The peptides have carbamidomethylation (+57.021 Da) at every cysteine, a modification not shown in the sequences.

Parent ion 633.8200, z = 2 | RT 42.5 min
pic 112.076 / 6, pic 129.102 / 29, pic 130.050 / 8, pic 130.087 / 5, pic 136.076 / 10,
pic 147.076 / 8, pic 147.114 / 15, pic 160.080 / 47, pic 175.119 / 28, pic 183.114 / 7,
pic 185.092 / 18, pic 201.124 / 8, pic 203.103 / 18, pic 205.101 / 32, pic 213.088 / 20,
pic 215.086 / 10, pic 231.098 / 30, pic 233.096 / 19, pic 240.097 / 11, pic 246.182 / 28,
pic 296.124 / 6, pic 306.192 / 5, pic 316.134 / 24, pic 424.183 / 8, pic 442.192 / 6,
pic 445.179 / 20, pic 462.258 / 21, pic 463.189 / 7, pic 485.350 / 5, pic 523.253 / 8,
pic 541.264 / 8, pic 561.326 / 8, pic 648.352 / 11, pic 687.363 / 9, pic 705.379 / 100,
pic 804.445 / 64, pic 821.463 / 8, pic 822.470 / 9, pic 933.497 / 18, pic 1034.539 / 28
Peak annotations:
147.114	y1 +K
246.182	y2 +V
462.258	y4 +SE
561.326	y5 +V
648.352	y6 +S
705.379	y7 +G
804.445	y8 +V
933.497	y9 +E
1034.539	y10 +T
233.096	b2 +MT
463.189	b4 +TE
129.102	y1-H2O
130.087	y1-NH3
687.363	y7-H2O
215.086	b2-H2O
316.134	b3-H2O
445.179	b4-H2O
205.101	a2
185.092	internal TT-H2O
203.103	internal TT
213.088	internal TE-H2O
231.098	internal TE
What it could be:
1) MTTEVGSVSEVK, probability 0.99
PTMs: none
Calculated mass: 1265.6173 Da
Matched intensity: 73%
Protein match: Band 4.1-like protein 2 (EPB41L2, O43491)
Protein positions: 1-12
Observed mass: 1265.625 Da

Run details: Derived from Homo sapiens. Cleavage enzyme: trypsin. The data were collected using HCD fragmentation.